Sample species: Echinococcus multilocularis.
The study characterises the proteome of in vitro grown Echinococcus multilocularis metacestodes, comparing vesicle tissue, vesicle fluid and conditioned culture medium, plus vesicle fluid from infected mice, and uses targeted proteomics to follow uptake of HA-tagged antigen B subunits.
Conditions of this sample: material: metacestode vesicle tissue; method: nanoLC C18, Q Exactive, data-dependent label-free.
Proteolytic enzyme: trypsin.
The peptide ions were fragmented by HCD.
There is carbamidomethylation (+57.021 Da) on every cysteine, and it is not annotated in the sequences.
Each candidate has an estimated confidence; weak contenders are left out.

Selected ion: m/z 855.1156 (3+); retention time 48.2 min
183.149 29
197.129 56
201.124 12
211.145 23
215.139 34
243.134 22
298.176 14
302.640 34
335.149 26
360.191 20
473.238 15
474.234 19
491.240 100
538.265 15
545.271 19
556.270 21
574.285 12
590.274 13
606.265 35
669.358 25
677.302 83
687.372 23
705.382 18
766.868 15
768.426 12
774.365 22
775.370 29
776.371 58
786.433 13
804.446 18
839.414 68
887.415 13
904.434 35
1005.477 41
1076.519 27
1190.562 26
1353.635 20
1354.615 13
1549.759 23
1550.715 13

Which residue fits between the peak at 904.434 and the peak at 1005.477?
The separation is 101.043, consistent with threonine (T) at residue mass 101.048.

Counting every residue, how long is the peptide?
23 residues long.

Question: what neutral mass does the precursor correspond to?
Neutral mass = 3 × (m/z − 1.00728) = 2562.325 Da.

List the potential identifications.
ELFTTLVPIPVYNATQVADGVCR
Conf.: secure, 99%
Other contenders: nothing close

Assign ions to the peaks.
| m/z | ion |
|---|---|
| 335.149 | y2 |
| 491.240 | y4 |
| 606.265 | y5 |
| 677.302 | y6 |
| 776.371 | y7 |
| 904.434 | y8 |
| 1005.477 | y9 |
| 1076.519 | y10 |
| 1190.562 | y11 |
| 1353.635 | y12 |
| 1549.759 | y14 |
| 775.370 | y14 2+ |
| 243.134 | b2 |
| 705.382 | b6 |
| 804.446 | b7 |
| 766.868 | y14-NH3 2+ |
| 473.238 | b4-H2O |
| 574.285 | b5-H2O |
| 687.372 | b6-H2O |
| 786.433 | b7-H2O |
| 215.139 | a2 |
| 183.149 | internal PI-CO |
| 197.129 | internal VP |
| 211.145 | internal PI |
| 360.191 | internal PVY |
| 474.234 | internal PVYN |
| 545.271 | internal PVYNA |

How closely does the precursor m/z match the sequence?
The error is +3.8 ppm, given a calculated m/z of 855.1123.